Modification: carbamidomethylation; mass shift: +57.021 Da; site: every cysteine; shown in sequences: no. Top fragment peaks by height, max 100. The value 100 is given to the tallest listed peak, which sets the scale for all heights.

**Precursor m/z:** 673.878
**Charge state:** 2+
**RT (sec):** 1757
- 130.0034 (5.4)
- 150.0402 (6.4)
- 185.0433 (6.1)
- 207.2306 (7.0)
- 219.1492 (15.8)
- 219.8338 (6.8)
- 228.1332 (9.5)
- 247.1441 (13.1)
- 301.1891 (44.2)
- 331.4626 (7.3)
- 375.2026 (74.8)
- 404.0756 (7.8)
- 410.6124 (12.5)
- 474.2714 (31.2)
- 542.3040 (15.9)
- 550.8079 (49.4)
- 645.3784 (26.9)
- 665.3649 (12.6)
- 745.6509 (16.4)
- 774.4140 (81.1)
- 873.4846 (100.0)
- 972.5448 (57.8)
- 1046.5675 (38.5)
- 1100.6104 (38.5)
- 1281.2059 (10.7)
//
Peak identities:
| m/z | ion |
|---|---|
| 301.19 | y3 +PGK |
| 645.38 | y6 +STR |
| 774.41 | y7 +E |
| 873.48 | y8 +V |
| 972.54 | y9 +V |
| 1100.61 | y10 +Q |
| 550.81 | y10^2+ |
| 247.14 | b2 +VF |
| 375.20 | b3 +Q |
| 474.27 | b4 +V |
| 1046.57 | b9 |
| 542.30 | y10-17^2+ |
| 219.15 | a2 |
| 665.36 | precursor-17^2+ |
| 228.13 | internal QV |
Ranked matches:
  VFQVVESTRPGK (confident)
PTMs: none | Monoisotopic mass: 1345.7354 Da | Explained intensity: 88% | Observed mass: 1345.741 Da

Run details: The sample analysed here came from Homo sapiens. Enzymatic digestion was performed using trypsin. Fragmentation by HCD.